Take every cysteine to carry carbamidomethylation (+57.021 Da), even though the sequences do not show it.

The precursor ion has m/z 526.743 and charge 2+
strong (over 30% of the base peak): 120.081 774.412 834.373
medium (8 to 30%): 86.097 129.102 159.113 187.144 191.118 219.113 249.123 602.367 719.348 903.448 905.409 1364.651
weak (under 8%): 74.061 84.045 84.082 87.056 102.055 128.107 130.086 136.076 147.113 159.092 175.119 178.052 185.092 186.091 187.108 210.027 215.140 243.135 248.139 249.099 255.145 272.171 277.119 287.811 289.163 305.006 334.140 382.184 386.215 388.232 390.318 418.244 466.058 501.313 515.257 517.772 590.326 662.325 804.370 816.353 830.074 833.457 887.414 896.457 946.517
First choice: FADGFENPR (prob. 99%)
Mods: none
Monoisotopic mass: 1051.4723 Da
Backbone bonds with an ion: 8 of 8
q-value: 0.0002
Precursor neutral mass: 1051.471 Da
Peak identities: imm. E-H2O = 84.045; imm. N = 87.056; imm. E = 102.055; imm. F = 120.081; y1 = 175.119; a2 = 191.118; b2 = 219.113; int. FE-CO = 249.123; y2-NH3 = 255.145; y2 = 272.171; int. FE = 277.119; b3 = 334.140; y3 = 386.215; y4 = 515.257; y5 = 662.325; y6 = 719.348; y7 = 834.373; y8 = 905.409

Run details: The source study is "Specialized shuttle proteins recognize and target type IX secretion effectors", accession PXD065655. Organism(s): Flavobacterium johnsoniae. Proteolysis was carried out with trypsin. The instrument in this experiment was Q Exactive Plus. These are deconvoluted peaks, so an ion of higher charge, the precursor included, can appear at its 1+ m/z.